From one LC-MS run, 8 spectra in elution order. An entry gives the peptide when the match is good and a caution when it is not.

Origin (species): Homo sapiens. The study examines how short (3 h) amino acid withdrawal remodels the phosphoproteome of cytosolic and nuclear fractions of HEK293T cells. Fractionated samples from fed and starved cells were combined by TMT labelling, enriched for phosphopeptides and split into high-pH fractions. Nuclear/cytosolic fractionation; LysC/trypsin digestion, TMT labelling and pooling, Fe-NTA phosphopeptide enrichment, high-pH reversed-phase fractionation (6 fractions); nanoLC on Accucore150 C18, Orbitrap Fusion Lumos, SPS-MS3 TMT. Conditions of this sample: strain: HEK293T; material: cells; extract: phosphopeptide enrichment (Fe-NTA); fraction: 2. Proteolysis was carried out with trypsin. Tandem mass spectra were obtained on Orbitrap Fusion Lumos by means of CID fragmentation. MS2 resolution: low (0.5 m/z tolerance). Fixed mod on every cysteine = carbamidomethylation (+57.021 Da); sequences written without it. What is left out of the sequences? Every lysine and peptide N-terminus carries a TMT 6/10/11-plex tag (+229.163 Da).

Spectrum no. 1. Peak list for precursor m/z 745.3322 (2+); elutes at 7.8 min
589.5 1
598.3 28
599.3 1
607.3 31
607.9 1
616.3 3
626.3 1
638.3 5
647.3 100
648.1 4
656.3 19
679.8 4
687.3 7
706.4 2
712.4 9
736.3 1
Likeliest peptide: S[+79.9663]GS[+79.9663]IKGS[+79.9663]R
Assignment confidence: 0.55
Alternative assignments: other (confidence 0.45)
Measured neutral mass: 1488.650 Da
Identified fragments: nothing assigned

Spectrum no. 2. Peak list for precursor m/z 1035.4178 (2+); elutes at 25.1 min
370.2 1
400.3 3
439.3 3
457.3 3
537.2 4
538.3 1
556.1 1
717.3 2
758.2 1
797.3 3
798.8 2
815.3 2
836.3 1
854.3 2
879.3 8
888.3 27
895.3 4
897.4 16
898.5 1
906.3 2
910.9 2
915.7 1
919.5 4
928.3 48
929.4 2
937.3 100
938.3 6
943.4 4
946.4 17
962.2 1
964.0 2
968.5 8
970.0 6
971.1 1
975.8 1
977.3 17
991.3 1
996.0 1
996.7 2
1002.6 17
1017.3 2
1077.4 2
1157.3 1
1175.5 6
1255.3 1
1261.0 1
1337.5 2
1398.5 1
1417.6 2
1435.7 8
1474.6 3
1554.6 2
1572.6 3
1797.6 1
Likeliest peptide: S[+79.9663]AS[+79.9663]PYPSHSLSS[+79.9663]PQR
Assignment confidence: 0.65
Alternative assignments: S[+79.9663]AS[+79.9663]PYPSHS[+79.9663]LSSPQR (confidence 0.10); S[+79.9663]AS[+79.9663]PYPSHSLS[+79.9663]SPQR (confidence 0.10); other (confidence 0.15)
Measured neutral mass: 2068.821 Da
Identified fragments for the leading candidate:
370.2 b2-H3PO4
400.3 y3
537.2 b3-H3PO4
538.3 b3-H3PO4 M+1
797.3 b5-H3PO4
895.3 b5
1175.5 y10
1337.5 y12-H3PO4
1435.7 y12
1572.6 b12-H3PO4
1797.6 b14-H3PO4

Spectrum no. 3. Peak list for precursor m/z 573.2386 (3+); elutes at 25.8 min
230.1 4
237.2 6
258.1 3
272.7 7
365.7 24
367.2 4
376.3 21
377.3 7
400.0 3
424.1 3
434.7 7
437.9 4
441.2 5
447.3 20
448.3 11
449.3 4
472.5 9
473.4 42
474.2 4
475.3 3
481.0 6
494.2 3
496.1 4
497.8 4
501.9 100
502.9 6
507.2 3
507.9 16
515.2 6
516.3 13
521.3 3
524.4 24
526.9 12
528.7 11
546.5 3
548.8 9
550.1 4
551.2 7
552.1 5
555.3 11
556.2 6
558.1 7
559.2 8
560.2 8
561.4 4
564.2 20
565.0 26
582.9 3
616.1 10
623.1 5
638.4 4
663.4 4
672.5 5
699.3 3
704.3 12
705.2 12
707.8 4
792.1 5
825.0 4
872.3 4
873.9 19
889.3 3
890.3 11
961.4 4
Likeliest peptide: SLS[+79.9663]GS[+79.9663]S[+79.9663]PCPK
Assignment confidence: 0.45
Alternative assignments: S[+79.9663]LSGS[+79.9663]S[+79.9663]PCPK (confidence 0.30); S[+79.9663]LS[+79.9663]GSS[+79.9663]PCPK (confidence 0.20)
Measured neutral mass: 1716.694 Da
Identified fragments for the leading candidate:
365.7 y4(2+)
376.3 y1
377.3 y1 M+1
473.4 y2
474.2 y2 M+1
494.2 b7-H3PO4(2+)
890.3 b6-H3PO4

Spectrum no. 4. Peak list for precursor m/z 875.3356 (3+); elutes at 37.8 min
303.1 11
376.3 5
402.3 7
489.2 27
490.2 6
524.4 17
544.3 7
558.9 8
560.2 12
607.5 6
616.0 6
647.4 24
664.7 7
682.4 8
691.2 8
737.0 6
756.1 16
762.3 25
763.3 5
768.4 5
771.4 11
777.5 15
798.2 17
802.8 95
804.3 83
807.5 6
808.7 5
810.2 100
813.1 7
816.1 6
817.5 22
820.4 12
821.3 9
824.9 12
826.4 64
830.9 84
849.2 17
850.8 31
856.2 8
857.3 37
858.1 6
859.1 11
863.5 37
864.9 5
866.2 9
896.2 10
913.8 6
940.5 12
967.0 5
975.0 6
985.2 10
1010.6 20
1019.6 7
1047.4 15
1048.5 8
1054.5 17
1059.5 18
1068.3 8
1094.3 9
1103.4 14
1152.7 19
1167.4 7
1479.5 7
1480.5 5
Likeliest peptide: MS[+79.9663]PMGTAS[+79.9663]GSNS[+79.9663]PTSDSASVQR
Assignment confidence: 0.50
Alternative assignments: MS[+79.9663]PMGTASGS[+79.9663]NS[+79.9663]PTSDSASVQR (confidence 0.35)
Measured neutral mass: 2622.985 Da
Identified fragments for the leading candidate:
303.1 y2
402.3 y3
489.2 y4
490.2 y4 M+1
524.4 y10(2+)
558.9 y11-H3PO4(2+)
560.2 y5
616.0 y12-H3PO4(2+)
647.4 y6
664.7 y12(2+)
737.0 y14(2+)
756.1 b4
762.3 y7
763.3 y7 M+1
771.4 y15-H3PO4(2+)
820.4 y15(2+)
849.2 y8
857.3 y17-H3PO4(2+)
896.2 b6-H2O
940.5 b16-H3PO4(2+)
985.2 b7
1019.6 b18-H3PO4(2+)
1047.4 y10
1048.5 y10 M+1
1054.5 b8-H3PO4
1059.5 b18-H2O(2+)
1068.3 b18(2+)
1479.5 b12-H3PO4
1480.5 b12-H3PO4 M+1

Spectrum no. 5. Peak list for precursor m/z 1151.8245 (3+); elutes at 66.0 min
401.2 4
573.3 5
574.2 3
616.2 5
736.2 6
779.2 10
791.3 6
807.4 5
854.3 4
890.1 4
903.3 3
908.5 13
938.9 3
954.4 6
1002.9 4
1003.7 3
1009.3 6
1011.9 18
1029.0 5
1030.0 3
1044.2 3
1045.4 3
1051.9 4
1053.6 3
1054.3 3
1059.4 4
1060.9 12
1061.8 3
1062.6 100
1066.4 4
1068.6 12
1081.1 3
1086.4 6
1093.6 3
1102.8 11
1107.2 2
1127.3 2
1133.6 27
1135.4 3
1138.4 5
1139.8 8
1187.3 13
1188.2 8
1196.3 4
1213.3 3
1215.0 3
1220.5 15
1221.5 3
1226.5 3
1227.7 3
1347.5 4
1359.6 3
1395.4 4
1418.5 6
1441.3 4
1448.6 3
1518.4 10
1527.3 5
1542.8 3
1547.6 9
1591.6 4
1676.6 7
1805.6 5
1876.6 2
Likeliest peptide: EEGAYETGS[+79.9663]GGAEEEAEDLSAPSAAYTAEPR
Assignment confidence: 0.95
Alternative assignments: none
Chemical formula: C138[13C]4H215N35[15N]O62P
Matched intensity: 77%
Measured neutral mass: 3452.452 Da
Order not shown by the fragments: E1-A4, S9-G11, P22-A24, T27-A28, E29-R31
Identified fragments:
401.2 y3
573.3 y5
574.2 y5 M+1
616.2 b4
736.2 y6
779.2 b5
807.4 y7
854.3 b15-H3PO4(2+)
903.3 b15(2+)
908.5 b6
938.9 b16(2+)
1009.3 b7
1011.9 b18-H3PO4(2+)
1051.9 b18-H2O(2+)
1054.3 y20(2+)
1060.9 b18(2+)
1062.6 y10
1066.4 b8
1068.6 b19-H3PO4(2+)
1102.8 y22-NH3(2+)
1133.6 y11
1135.4 b9-H3PO4
1187.3 b21-H2O(2+)
1220.5 y12
1221.5 y12 M+1
1347.5 b11
1359.6 b25(2+)
1418.5 b12
1441.3 b26(2+)
1448.6 y14
1518.4 b28-H2O(2+)
1527.3 b28(2+)
1542.8 b29-H3PO4(2+)
1547.6 b13
1676.6 b14
1805.6 b15
1876.6 b16

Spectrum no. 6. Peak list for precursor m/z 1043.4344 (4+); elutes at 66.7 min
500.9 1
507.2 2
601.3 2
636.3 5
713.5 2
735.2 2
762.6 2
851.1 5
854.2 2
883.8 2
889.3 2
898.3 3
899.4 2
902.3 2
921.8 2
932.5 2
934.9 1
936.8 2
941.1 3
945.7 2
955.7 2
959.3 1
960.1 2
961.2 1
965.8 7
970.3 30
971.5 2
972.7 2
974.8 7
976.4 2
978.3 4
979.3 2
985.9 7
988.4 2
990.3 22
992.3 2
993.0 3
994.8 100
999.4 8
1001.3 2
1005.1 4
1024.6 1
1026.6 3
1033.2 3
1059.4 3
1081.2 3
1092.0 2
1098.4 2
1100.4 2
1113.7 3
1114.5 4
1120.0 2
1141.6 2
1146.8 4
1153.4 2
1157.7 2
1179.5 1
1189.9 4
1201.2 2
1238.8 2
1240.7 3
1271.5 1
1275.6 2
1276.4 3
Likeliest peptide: GRES[+79.9663]DEDT[+79.9663]EDAS[+79.9663]ETDLAKHDEEDYVEMK
Assignment confidence: 0.55
Alternative assignments: GRES[+79.9663]DEDT[+79.9663]EDASET[+79.9663]DLAKHDEEDYVEMK (confidence 0.15); GRES[+79.9663]DEDTEDAS[+79.9663]ET[+79.9663]DLAKHDEEDYVEMK (confidence 0.15); other (confidence 0.15)
Measured neutral mass: 4169.708 Da
Identified fragments for the leading candidate:
636.3 y3
735.2 y4
898.3 y5
899.4 y5 M+1
941.1 y11(2+)
945.7 b13(2+)
1005.1 b15-H3PO4(2+)

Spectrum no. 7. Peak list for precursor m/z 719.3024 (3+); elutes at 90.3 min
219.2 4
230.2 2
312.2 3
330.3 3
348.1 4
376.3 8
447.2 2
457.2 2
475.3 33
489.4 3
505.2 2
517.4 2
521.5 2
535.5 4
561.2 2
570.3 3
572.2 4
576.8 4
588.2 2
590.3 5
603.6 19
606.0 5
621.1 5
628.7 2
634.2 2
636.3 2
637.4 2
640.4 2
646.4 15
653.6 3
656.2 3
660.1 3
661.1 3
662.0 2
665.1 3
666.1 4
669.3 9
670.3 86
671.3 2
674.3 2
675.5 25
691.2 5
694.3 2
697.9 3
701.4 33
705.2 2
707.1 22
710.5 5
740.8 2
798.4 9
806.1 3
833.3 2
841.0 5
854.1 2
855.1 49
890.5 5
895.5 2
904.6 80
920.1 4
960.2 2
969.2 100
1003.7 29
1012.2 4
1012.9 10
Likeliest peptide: HEEEEWT[+79.9663]DDDLVESL at M+1
Assignment confidence: 0.99
Alternative assignments: none
Chemical formula: C86[13C]4H133N19[15N]O39P
Matched intensity: 47%
Measured neutral mass: 2154.885 Da (M+1 peak)
Order not shown by the fragments: H1-D9, S14-L15
Identified fragments:
219.2 y2
330.3 y3-H2O
348.1 y3
576.8 b7-H3PO4(2+)
675.5 y6
740.8 b9(2+)
798.4 b10(2+)
806.1 b11-H3PO4(2+)
855.1 b11(2+)
904.6 b12(2+)
920.1 b13-H3PO4(2+)
969.2 b13(2+)
1003.7 b14-H2O(2+)

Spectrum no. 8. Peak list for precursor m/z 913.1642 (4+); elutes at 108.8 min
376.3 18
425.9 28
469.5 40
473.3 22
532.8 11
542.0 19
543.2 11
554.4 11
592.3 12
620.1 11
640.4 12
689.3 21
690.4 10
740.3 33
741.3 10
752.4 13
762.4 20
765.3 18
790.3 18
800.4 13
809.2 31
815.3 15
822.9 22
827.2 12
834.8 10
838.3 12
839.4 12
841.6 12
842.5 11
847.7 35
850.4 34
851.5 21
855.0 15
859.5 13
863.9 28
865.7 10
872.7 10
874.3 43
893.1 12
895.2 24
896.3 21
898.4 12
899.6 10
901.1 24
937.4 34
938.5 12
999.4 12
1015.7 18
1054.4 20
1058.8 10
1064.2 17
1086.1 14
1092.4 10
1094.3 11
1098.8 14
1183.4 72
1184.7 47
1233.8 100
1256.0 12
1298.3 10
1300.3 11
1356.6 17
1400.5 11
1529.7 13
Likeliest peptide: AEQS[+79.9663]ISEEPGWEEEEEELMGISPIS[+79.9663]PK at M+1
Assignment confidence: 0.80
Alternative assignments: AEQSIS[+79.9663]EEPGWEEEEEELMGISPIS[+79.9663]PK at M+1 (confidence 0.20)
Measured neutral mass: 3648.628 Da (M+1 peak)
Identified fragments for the leading candidate:
376.3 y1
425.9 y5(2+)
469.5 y6(2+)
473.3 y2
554.4 y8(2+)
640.4 y3
740.3 b5-H3PO4
741.3 b5-H3PO4 M+1
752.4 y5-H3PO4
838.3 b5
850.4 y5
851.5 y5 M+1
937.4 y6
938.5 y6 M+1
999.4 y15(2+)
1054.4 b7
1183.4 b8
1184.7 y19-H3PO4(2+) or y18(2+)
1233.8 y19(2+)
1298.3 y20(2+)
1356.6 b21(2+)